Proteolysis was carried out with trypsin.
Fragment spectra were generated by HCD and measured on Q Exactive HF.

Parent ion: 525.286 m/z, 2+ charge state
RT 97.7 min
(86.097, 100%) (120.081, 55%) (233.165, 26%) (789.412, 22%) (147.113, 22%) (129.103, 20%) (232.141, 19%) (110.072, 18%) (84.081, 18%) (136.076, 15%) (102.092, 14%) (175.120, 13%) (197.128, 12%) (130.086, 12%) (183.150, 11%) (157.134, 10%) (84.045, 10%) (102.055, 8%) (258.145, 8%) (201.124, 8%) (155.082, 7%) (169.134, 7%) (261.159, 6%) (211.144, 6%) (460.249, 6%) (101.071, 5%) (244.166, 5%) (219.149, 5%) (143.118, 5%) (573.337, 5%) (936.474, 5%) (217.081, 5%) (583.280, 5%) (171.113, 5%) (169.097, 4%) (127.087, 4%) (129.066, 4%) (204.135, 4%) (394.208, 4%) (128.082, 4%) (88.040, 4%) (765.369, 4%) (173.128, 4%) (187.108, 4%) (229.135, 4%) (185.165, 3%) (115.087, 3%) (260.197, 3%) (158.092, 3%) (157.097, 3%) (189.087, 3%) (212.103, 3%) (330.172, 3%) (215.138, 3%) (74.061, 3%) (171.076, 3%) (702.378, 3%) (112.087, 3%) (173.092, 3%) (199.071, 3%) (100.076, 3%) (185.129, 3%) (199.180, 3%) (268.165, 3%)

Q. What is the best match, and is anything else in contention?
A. IFSEIIDGR, confident

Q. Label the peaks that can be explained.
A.
immonium E-H2O 84.045
immonium L/I 86.097
immonium D 88.040
immonium E 102.055
immonium R-NH3 112.087
immonium F 120.081
y1-NH3 158.092
y1 175.120
int. SE-CO 189.087
int. SE-H2O 199.071
int. SE 217.081
y2 232.141
a2 233.165
b2 261.159
y4 460.249
y5 573.337
y6 702.378
y7 789.412
y8 936.474